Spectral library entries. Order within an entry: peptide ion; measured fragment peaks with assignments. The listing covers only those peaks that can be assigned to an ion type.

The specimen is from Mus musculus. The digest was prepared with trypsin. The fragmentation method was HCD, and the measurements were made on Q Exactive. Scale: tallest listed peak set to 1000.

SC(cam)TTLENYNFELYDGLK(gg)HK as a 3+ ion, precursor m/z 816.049
215.139 (I=190) "int. TL"
220.074 (I=189) "a2"
244.092 (I=136) "int. EN"
248.069 (I=1000) "b2"
284.170 (I=457) "y2"
357.178 (I=150) "int. LEN"
432.155 (I=425) "b4-H2O"
526.310 (I=263) "y3"
696.413 (I=940) "y5"
739.379 (I=409) "y11++"
811.434 (I=488) "y6"
820.906 (I=210) "y12++"
877.918 (I=248) "y13++"
933.931 (I=202) "y14-NH3++"
942.449 (I=584) "y14++"
974.510 (I=893) "y7"
998.986 (I=650) "y15++"
1049.517 (I=185) "y16++"
1087.586 (I=872) "y8"
1100.039 (I=164) "y17++"
1216.635 (I=616) "y9"
1363.693 (I=222) "y10"
1477.737 (I=502) "y11"
Confidence in the match: firm, 99%

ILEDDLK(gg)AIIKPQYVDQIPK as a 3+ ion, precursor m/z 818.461
199.180 (I=898) "a2"
215.138 (I=94) "int. LE-CO"
226.119 (I=78) "int. PQ"
226.153 (I=151) "y2-H2O"
227.175 (I=445) "b2"
243.134 (I=72) "int. LE"
244.165 (I=1000) "y2"
314.182 (I=45) "int. K(gg)A"
356.221 (I=76) "b3"
360.103 (I=43) "int. EDD"
427.266 (I=120) "int. LK(gg)A"
473.186 (I=77) "int. LEDD"
485.310 (I=129) "y4"
540.351 (I=150) "int. LK(gg)AI"
544.292 (I=232) "y9++"
586.275 (I=121) "b5"
600.335 (I=41) "y5"
603.280 (I=44) "int. PQYVD"
608.340 (I=163) "y10++"
721.424 (I=82) "y12++"
743.073 (I=101) "y18+++"
756.942 (I=254) "y13++"
780.769 (I=122) "y19+++"
862.462 (I=83) "y7"
878.011 (I=205) "y14++"
934.554 (I=106) "y15++"
941.497 (I=43) "b7"
972.519 (I=141) "y8-H2O"
992.065 (I=137) "y16++"
1012.532 (I=198) "b8"
1049.576 (I=247) "y17++"
1087.579 (I=595) "y9"
1105.093 (I=70) "y18-H2O++"
1114.099 (I=439) "y18++"
1125.622 (I=116) "b9"
1170.645 (I=135) "y19++"
1215.672 (I=168) "y10"
1238.698 (I=65) "b10"
1328.754 (I=110) "y11"
1441.842 (I=43) "y12"
1512.868 (I=120) "y13"
Confidence in the match: firm, 99%

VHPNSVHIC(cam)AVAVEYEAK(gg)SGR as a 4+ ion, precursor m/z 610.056
171.113 (I=70) "int. AV"
175.118 (I=39) "y1"
201.087 (I=46) "int. EA"
209.139 (I=195) "a2"
237.134 (I=1000) "b2"
265.119 (I=61) "int. EY-CO"
293.114 (I=55) "int. EY"
316.677 (I=57) "y5++"
319.171 (I=336) "y3"
535.262 (I=44) "b5"
558.273 (I=390) "b10++"
561.311 (I=375) "y4"
607.809 (I=297) "b11++"
632.347 (I=694) "y5"
643.326 (I=614) "b12++"
648.344 (I=53) "int. PNSVHI"
692.856 (I=72) "b13++"
743.378 (I=63) "y6-H2O"
757.375 (I=168) "b14++"
761.389 (I=542) "y6"
924.448 (I=417) "y7"
1035.487 (I=43) "y8-H2O"
1053.488 (I=221) "y8"
1152.573 (I=54) "y9"
1223.608 (I=64) "y10"
Confidence in the match: firm, 99%